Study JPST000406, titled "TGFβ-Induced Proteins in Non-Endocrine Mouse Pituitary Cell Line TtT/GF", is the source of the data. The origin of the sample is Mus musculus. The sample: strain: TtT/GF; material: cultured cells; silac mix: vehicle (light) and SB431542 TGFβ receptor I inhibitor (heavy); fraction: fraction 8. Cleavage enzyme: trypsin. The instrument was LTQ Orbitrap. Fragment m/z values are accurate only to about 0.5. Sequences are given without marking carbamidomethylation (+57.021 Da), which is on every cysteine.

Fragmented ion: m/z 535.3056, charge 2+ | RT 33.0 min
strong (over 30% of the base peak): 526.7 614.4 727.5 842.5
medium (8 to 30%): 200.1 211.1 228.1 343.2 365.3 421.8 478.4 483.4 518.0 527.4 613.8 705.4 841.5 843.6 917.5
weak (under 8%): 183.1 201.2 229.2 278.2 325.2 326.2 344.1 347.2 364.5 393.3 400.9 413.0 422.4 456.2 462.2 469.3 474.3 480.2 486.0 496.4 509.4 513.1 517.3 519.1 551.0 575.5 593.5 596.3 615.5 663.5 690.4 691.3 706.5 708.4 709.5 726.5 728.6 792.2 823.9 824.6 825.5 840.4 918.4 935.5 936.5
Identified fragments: 365.3 = y3 +PDK(+6) | 527.4 = y4 +R(+6) | 614.4 = y5 +S | 727.5 = y6 +I | 364.5 = y6++ | 842.5 = y7 +D | 421.8 = y7++ | 478.4 = y8++ +L | 228.1 = b2 +NL | 343.2 = b3 +D | 456.2 = b4 +I | 705.4 = b6 +SR(+6) | 917.5 = b8 +PD | 509.4 = y4-H2O | 596.3 = y5-H2O | 824.6 = y7-H2O | 211.1 = b2-NH3 | 325.2 = b3-H2O | 326.2 = b3-NH3 | 200.1 = a2 | 526.7 = precursor-H2O++ | 615.5 = y5 isotope | 706.5 = b6 isotope | 728.6 = y6 isotope | 843.6 = y7 isotope | 918.4 = b8 isotope
Likeliest peptide: NLDISR(+6)PDK(+6) (confident, 99%)
Theoretical neutral mass: 1068.5966 Da; Precursor error: +0.0 ppm; Explained intensity: 78%; Cleavages seen: 7 of 8; From protein: Dolichyl-diphosphooligosaccharide--protein glycosyltransferase subunit STT3A (Stt3a, P46978); Residues: 432-440; Neutral mass: 1068.597 Da; Residues whose order the peaks leave open: P7-D8